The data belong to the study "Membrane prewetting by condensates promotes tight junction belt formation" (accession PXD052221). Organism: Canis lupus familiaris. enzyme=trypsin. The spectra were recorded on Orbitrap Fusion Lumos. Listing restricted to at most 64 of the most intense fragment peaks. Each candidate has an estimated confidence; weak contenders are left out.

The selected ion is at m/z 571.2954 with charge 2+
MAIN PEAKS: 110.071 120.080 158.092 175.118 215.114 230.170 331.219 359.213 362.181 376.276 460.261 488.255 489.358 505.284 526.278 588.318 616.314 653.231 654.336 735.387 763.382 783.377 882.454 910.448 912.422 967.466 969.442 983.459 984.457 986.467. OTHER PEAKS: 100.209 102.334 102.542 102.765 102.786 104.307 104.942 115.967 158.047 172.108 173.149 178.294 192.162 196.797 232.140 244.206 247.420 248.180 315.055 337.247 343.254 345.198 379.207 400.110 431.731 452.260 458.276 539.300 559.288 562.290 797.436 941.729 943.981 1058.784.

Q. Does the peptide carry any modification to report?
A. Yes, the peptide carries a TMT 6/10/11-plex tag on the N-terminus.

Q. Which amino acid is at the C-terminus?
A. Residue: arginine (R).

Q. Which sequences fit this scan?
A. [TMT6plex]-EEQFFGR, probability 99%

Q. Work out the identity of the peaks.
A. 120.080 [imm. F] | 158.092 [y1-NH3] | 175.118 [y1] | 215.114 [y2-NH3] | 230.170 [cleaved tag] | 232.140 [y2] | 331.219 [a1] | 359.213 [b1] | 362.181 [y3-NH3] | 379.207 [y3] | 460.261 [a2] | 488.255 [b2] | 526.278 [y4] | 562.290 [p-H2O^2] | 588.318 [a3] | 616.314 [b3] | 654.336 [y5] | 735.387 [a4] | 763.382 [b4] | 783.377 [y6] | 882.454 [a5] | 910.448 [b5] | 967.466 [b6]

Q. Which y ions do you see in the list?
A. y1, y2, y3, y4, y5 and y6.

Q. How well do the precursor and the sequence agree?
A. By calculation the m/z is 571.2956, which means an error of -0.4 ppm.

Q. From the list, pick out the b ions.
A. b1, b2, b3, b4, b5 and b6.